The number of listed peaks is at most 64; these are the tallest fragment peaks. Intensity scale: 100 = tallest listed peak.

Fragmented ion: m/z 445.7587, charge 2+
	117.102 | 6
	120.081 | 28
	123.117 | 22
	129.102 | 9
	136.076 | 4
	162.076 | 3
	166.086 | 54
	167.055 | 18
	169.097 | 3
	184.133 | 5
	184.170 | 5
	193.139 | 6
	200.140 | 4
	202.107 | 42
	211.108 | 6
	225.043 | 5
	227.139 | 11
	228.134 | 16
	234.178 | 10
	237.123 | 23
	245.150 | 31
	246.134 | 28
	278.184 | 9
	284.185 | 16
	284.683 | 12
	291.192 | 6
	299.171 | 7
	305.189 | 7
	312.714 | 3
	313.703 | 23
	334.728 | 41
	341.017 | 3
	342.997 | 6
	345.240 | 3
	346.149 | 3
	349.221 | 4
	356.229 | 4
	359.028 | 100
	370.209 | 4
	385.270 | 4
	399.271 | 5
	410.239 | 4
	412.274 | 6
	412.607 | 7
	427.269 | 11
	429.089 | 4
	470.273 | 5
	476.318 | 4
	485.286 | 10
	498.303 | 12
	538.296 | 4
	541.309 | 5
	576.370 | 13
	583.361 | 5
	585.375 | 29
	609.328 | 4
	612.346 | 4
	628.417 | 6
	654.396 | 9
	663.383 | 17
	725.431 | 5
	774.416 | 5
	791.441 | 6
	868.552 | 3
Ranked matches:
- VQKNIAAF (99%)
Mods: none | Elemental formula: C41H67N11O11 | Calculated monoisotopic mass: 889.5022 Da | Intensity explained: 27% | Bonds covered: 7 of 7 | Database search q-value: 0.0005 | Protein match: Cholinesterase (BCHE, P06276) | Organism: Homo sapiens | Neutral mass: 889.503 Da
Identified fragments:
	117.102 | 6 "unassigned"
	120.081 | 28 "immonium F"
	123.117 | 22 "unassigned"
	129.102 | 9 "unassigned"
	136.076 | 4 "unassigned"
	162.076 | 3 "unassigned"
	166.086 | 54 "y1"
	167.055 | 18 "unassigned"
	169.097 | 3 "unassigned"
	184.133 | 5 "unassigned"
	184.170 | 5 "unassigned"
	193.139 | 6 "unassigned"
	200.140 | 4 "a2"
	202.107 | 42 "unassigned"
	211.108 | 6 "b2-NH3"
	225.043 | 5 "unassigned"
	227.139 | 11 "unassigned"
	228.134 | 16 "b2"
	234.178 | 10 "unassigned"
	237.123 | 23 "y2"
	245.150 | 31 "unassigned"
	246.134 | 28 "unassigned"
	278.184 | 9 "unassigned"
	284.185 | 16 "unassigned"
	284.683 | 12 "unassigned"
	291.192 | 6 "unassigned"
	299.171 | 7 "int NIA"
	305.189 | 7 "unassigned"
	312.714 | 3 "unassigned"
	313.703 | 23 "unassigned"
	334.728 | 41 "unassigned"
	341.017 | 3 "unassigned"
	342.997 | 6 "unassigned"
	345.240 | 3 "unassigned"
	346.149 | 3 "unassigned"
	349.221 | 4 "unassigned"
	356.229 | 4 "b3"
	359.028 | 100 "unassigned"
	370.209 | 4 "int NIAA"
	385.270 | 4 "unassigned"
	399.271 | 5 "unassigned"
	410.239 | 4 "unassigned"
	412.274 | 6 "unassigned"
	412.607 | 7 "unassigned"
	427.269 | 11 "int KNIA"
	429.089 | 4 "unassigned"
	470.273 | 5 "b4"
	476.318 | 4 "unassigned"
	485.286 | 10 "unassigned"
	498.303 | 12 "unassigned"
	538.296 | 4 "unassigned"
	541.309 | 5 "unassigned"
	576.370 | 13 "unassigned"
	583.361 | 5 "b5"
	585.375 | 29 "unassigned"
	609.328 | 4 "unassigned"
	612.346 | 4 "unassigned"
	628.417 | 6 "unassigned"
	654.396 | 9 "b6"
	663.383 | 17 "y6"
	725.431 | 5 "b7"
	774.416 | 5 "y7-NH3"
	791.441 | 6 "y7"
	868.552 | 3 "unassigned"

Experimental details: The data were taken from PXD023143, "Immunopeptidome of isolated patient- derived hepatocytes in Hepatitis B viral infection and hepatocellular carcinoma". This sample is of Homo sapiens origin. Recorded for this sample: extract: HLA-I bound peptides (immunoprecipitation). Proteolytic digestion was not part of the sample preparation. Fragmentation was carried out by HCD, with Orbitrap Fusion Lumos as the instrument.